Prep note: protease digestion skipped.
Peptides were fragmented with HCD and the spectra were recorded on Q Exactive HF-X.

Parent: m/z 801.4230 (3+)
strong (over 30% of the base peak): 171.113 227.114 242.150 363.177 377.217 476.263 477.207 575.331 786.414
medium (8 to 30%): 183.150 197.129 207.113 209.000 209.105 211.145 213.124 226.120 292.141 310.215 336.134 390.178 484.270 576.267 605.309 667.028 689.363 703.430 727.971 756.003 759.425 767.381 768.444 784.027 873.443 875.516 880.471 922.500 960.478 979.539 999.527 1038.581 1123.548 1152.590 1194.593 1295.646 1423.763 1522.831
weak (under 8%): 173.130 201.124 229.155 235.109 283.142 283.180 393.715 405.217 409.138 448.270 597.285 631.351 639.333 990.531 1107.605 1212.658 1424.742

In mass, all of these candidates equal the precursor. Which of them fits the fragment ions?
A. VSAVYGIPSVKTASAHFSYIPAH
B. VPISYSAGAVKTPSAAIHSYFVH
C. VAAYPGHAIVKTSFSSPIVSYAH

C (VAAYPGHAIVKTSFSSPIVSYAH). Counting the matched b and y ions gives 1 for A, 3 for B and 18 for C.

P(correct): 99%
Peak identities: 242.150 = b3, 171.113 = b2, 786.414 = y7, 227.114 = y2, 476.263 = PGHAI internal, 575.331 = PGHAIV internal, 477.207 = y4, 363.177 = PGHA internal, 377.217 = a4, 999.527 = y19++, 960.478 = y9, 873.443 = y8, 207.113 = AY-CO internal, 979.539 = b10, 1194.593 = y11, 880.471 = b9, 390.178 = y3, 183.150 = PI-CO internal, 292.141 = PGH internal, 689.363 = y6, 767.381 = b8, 211.145 = PI internal, 310.215 = PIV internal, 1295.646 = y12, 922.500 = y17++, 209.105 = y2-H2O, 990.531 = y19-H2O++, 393.715 = y7++, 631.351 = PIVSYA internal, 405.217 = b4, 235.109 = AY internal